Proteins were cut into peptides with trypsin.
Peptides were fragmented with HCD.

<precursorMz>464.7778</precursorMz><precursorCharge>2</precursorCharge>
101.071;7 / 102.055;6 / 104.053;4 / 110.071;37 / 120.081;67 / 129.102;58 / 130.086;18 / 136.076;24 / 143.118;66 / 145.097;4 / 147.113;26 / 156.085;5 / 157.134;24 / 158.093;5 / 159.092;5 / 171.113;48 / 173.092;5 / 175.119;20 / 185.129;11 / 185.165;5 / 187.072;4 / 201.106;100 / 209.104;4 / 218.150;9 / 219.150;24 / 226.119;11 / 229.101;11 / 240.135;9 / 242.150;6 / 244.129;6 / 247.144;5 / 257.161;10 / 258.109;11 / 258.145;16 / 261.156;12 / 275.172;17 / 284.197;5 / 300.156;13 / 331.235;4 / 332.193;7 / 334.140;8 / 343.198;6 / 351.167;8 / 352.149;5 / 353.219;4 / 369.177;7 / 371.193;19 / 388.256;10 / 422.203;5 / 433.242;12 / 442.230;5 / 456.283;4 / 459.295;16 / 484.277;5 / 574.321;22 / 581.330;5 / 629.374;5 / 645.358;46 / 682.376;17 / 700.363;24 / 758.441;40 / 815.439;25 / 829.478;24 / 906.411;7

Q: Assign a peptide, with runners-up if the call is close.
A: VALADALQK
Certainty: 99%

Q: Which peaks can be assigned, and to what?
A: 147.113 is y1, 275.172 is y2, 388.256 is y3, 459.295 is y4, 574.321 is y5, 645.358 is y6, 758.441 is y7, 829.478 is y8, 171.113 is b2, 284.197 is b3, 129.102 is y1-H2O, 130.086 is y1-NH3, 257.161 is y2-H2O, 258.145 is y2-NH3, 143.118 is a2, 258.109 is int ADA, 300.156 is int LAD, 371.193 is int ALAD, 101.071 is Q immonium